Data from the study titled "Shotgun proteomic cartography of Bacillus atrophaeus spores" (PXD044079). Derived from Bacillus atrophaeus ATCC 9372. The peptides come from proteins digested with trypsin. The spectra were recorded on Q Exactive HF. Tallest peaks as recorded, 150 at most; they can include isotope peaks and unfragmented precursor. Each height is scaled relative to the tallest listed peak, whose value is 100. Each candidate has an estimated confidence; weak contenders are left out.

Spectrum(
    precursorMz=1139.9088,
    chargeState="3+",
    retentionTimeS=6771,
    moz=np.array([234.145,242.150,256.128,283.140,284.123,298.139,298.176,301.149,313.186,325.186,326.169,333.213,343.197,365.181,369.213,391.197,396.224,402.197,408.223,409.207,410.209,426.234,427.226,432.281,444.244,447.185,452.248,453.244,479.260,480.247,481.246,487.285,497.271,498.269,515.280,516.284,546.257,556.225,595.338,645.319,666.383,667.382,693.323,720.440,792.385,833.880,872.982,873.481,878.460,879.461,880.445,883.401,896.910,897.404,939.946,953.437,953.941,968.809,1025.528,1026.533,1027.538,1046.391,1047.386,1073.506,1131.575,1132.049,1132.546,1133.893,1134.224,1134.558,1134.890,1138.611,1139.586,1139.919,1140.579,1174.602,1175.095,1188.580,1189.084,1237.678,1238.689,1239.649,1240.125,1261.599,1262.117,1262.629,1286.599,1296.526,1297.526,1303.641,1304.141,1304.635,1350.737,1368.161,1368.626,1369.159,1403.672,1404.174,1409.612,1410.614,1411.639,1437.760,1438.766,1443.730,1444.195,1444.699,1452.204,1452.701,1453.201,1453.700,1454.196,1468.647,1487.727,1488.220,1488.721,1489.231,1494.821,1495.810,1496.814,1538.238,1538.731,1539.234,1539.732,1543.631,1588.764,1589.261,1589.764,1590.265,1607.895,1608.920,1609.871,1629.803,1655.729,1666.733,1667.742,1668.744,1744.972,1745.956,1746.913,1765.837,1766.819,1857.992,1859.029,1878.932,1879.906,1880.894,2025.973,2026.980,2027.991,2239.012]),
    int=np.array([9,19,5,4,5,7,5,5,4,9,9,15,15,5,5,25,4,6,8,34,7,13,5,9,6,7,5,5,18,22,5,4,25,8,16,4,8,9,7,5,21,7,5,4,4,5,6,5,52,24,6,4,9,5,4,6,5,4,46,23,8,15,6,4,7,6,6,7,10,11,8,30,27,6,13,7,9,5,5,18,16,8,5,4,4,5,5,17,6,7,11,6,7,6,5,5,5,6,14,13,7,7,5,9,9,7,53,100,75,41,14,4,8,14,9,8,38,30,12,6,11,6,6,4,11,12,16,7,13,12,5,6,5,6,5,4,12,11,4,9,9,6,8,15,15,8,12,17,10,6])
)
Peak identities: 234.15 y2, 333.21 y3, 432.28 y4, 595.34 y5, 298.18 y5²⁺, 666.38 y6, 878.46 y8, 1025.53 y9, 1237.68 y11, 1350.74 y12, 1494.82 y14, 1607.90 y15, 1744.97 y16, 872.98 y16²⁺, 1174.60 y22²⁺, 1303.64 y24²⁺, 1368.16 y25²⁺, 1403.67 y26²⁺, 1452.20 y27²⁺, 1487.73 y28²⁺, 1538.24 y29²⁺, 1588.76 y30²⁺, 242.15 b2, 343.20 b3, 444.24 b4, 515.28 b5, 1443.73 y27-NH3²⁺, 325.19 b3-H2O, 326.17 b3-NH3, 426.23 b4-H2O, 427.23 b4-NH3, 497.27 b5-H2O, 1543.63 b15-NH3, 1655.73 b16-H2O, 896.91 b17-H2O²⁺, 953.44 b18-H2O²⁺, 1132.05 b22-NH3²⁺, 1188.58 b23-NH3²⁺, 1261.60 b24-H2O²⁺, 1262.12 b24-NH3²⁺, 487.29 a5, 1133.89 parent-H2O³⁺, 284.12 int PDA, 298.14 int PAE, 447.19 int PDAY, 479.26 int DIHI, 546.26 int PDAYV, 556.23 int PAEEE, 645.32 int PDAYVV, 516.28 b5 M+1, 667.38 y6 M+1, 873.48 y16²⁺ M+1, 879.46 y8 M+1, 897.40 b17-H2O²⁺ M+1, 953.94 b18-H2O²⁺ M+1, 1026.53 y9 M+1, 1027.54 y9 M+2, 1132.55 b22-NH3²⁺ M+1, 1134.22 parent-H2O³⁺ M+1, 1134.56 parent-H2O³⁺ M+2, 1134.89 parent-H2O³⁺ M+3, 1175.10 y22²⁺ M+1, 1189.08 b23-NH3²⁺ M+1, 1238.69 y11 M+1, 1262.63 b24-NH3²⁺ M+1, 1304.14 y24²⁺ M+1, 1304.64 y24²⁺ M+2, 1404.17 y26²⁺ M+1, 1452.70 y27²⁺ M+1, 1453.20 y27²⁺ M+2, 1453.70 y27²⁺ M+3, 1488.22 y28²⁺ M+1, 1488.72 y28²⁺ M+2, 1489.23 y28²⁺ M+3, 1538.73 y29²⁺ M+1, 1539.23 y29²⁺ M+2, 1539.73 y29²⁺ M+3, 1589.26 y30²⁺ M+1, 1589.76 y30²⁺ M+2, 1590.27 y30²⁺ M+3
Putative peptide: QLTTAPAEEESSSNDIHIGSLVIFPDAYVVSK
Probability: 99%
Modifications: none
Molecular formula: C151H237N37O53
Theoretical neutral mass: 3416.6987 Da
Error: +1.7 ppm
Share of listed intensity explained: 63%
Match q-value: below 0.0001
Observed mass: 3416.705 Da
Order taken from the database: Q1-L2, S11-I16, G19-S20, V22-I23, P25-D26, S31-K32